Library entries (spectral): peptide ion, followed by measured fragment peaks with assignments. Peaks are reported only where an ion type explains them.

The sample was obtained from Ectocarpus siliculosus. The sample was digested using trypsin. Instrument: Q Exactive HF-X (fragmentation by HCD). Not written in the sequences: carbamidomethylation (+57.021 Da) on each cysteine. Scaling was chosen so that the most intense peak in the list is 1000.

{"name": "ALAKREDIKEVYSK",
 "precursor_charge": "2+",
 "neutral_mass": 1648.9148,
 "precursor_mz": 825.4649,
 "mass": [129.103,130.087,136.076,147.113,157.134,185.129,200.141,216.135,234.145,379.199,397.209,496.277,513.306,540.364,568.827,577.832,607.313,625.319,627.365,669.405,699.895,700.392,708.896,743.404,743.913,752.413,784.432,816.459,816.957,866.500,897.514,1025.612,1154.652,1225.730,1253.724,1416.783,1417.786],
 "y": [347,75,103,196,112,94,48,157,650,58,1000,417,98,56,203,234,63,207,517,60,47,56,837,115,118,562,606,700,928,218,211,264,492,138,418,196,215],
 "ion": ["y1-H2O","y1-NH3","Y immonium","y1","a2","b2","AK internal","y2-H2O","y2","y3-H2O","y3","y4","b9++","b5","b10-H2O++","b10++","y5-H2O","y5","b11++","b6","b12-H2O++","b12-H2O++ iso1","b12++","b13-H2O++","b13-H2O++ iso1","b13++","b7","precursor-H2O++","precursor-NH3++","y7","b8","b9","b10","a11","b11","b12","b12 iso1"]}
ID confidence: 99%